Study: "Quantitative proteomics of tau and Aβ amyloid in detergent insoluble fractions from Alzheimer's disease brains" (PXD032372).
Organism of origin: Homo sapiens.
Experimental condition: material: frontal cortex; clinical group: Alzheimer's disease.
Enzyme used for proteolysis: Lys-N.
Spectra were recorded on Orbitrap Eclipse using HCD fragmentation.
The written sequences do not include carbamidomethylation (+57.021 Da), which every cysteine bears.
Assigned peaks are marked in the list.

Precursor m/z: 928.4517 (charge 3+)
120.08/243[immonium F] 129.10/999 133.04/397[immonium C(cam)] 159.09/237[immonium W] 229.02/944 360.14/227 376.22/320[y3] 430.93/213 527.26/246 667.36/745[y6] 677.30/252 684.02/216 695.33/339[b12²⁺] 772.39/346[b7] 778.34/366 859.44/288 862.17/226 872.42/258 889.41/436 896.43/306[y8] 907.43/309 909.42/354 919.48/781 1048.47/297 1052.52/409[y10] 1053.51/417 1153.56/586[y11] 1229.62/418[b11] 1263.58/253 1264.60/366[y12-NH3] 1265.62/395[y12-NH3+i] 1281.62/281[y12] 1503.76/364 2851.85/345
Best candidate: KTTPTGWTLDQCIQTGVDNPGHPFI [0.90]
Modified residues: only the fixed ones
Elemental formula: C123H187N33O39S
Precursor error: -1.9 ppm
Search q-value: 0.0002
Taxon: Homo sapiens